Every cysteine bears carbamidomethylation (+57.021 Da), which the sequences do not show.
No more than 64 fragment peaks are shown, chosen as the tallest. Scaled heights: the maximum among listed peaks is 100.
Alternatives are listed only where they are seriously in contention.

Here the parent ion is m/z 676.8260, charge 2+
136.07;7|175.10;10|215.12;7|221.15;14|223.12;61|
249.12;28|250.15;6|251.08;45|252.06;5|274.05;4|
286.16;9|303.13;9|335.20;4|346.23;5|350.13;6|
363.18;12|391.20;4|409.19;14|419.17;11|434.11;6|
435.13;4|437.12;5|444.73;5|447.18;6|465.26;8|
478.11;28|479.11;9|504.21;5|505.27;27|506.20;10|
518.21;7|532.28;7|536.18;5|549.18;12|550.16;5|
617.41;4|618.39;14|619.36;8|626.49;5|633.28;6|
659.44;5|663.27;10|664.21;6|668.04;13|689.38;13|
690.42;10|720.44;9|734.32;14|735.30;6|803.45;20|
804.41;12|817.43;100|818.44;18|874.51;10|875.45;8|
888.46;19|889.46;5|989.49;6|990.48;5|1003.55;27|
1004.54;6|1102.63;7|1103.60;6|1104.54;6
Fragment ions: [(175.10, "y1 +R"), (346.23, "y3 +GN"), (532.28, "y5 +SV"), (720.44, "y7 +ST"), (817.43, "y8 +P"), (409.19, "y8²⁺"), (888.46, "y9 +A"), (444.73, "y9²⁺"), (1003.55, "y10 +D"), (1102.63, "y11 +V"), (251.08, "b2 +SY"), (350.13, "b3 +V"), (465.26, "b4 +D"), (536.18, "b5 +A"), (447.18, "b4-H2O"), (518.21, "b5-H2O"), (803.45, "b8-H2O"), (989.49, "b10-H2O"), (223.12, "a2"), (437.12, "a4"), (668.04, "precursor-H2O²⁺"), (136.07, "immonium Y"), (804.41, "b8-H2O 13C"), (818.44, "y8 13C"), (889.46, "y9 13C"), (1004.54, "y10 13C")]
Candidate: SYVDAPSTSVGNR - 99%
PTMs: none; Theoretical neutral mass: 1351.6368 Da; Explained intensity: 55%; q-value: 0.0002; Measured neutral mass: 1351.637 Da; Residues whose order the peaks leave open: S1-Y2, S7-T8, S9-V10, G11-N12

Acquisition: Organisms in this study: Rhizobium sp. Leaf68 and Sphingomonas sp. Leaf257. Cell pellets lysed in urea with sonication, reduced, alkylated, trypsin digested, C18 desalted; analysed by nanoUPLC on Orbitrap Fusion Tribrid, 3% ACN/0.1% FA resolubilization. Digestion: trypsin. Spectra were acquired by HCD fragmentation; the instrument was Orbitrap Fusion. Expect fragment mass errors of up to 0.5 m/z.